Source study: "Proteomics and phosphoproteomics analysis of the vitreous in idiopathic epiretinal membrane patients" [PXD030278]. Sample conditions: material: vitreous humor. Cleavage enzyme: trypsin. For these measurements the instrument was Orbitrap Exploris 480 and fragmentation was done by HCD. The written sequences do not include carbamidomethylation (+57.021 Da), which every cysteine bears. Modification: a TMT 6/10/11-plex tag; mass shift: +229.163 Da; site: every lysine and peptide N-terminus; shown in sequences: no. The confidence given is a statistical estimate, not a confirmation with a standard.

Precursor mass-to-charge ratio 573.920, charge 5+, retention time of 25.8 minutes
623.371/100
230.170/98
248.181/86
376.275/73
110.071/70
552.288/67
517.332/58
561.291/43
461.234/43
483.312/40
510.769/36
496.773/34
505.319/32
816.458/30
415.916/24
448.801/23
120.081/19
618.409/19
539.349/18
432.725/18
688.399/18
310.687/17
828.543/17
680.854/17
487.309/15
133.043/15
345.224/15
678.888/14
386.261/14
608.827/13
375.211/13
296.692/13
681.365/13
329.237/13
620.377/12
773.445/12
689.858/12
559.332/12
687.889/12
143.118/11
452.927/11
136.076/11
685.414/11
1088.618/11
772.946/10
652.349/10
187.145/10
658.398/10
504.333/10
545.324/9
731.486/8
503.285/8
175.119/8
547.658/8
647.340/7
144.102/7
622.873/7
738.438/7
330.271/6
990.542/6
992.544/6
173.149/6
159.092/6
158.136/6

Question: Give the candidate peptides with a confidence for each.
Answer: VPGHEDGVTISGLEPDHKYK (near certain, 99%)

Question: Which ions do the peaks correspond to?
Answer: 110.071 (imm. H); 136.076 (imm. Y); 230.170 (whole tag); 310.687 (b4^2+); 329.237 (b1); 345.224 (y4^3+); 375.211 (b5^2+); 376.275 (y1); 415.916 (y6^3+); 432.725 (b6^2+); 448.801 (y3^2+); 461.234 (b7^2+); 483.312 (b3); 510.769 (b8^2+); 517.332 (y4^2+); 552.288 (b9-H2O^2+); 561.291 (b9^2+); 608.827 (b10-H2O^2+); 620.377 (b4); 623.371 (y6^2+); 652.349 (b11-H2O^2+); 678.888 (y7-H2O^2+); 680.854 (b12-H2O^2+); 687.889 (y7^2+); 689.858 (b12^2+); 772.946 (y9^2+); 773.445 (y9^2+ 13C); 816.458 (y10^2+)

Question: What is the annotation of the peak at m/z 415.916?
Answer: The ion y6^3+ gives the peak at m/z 415.916; it corresponds to the last 6 residues (PDHKYK), charge 3+.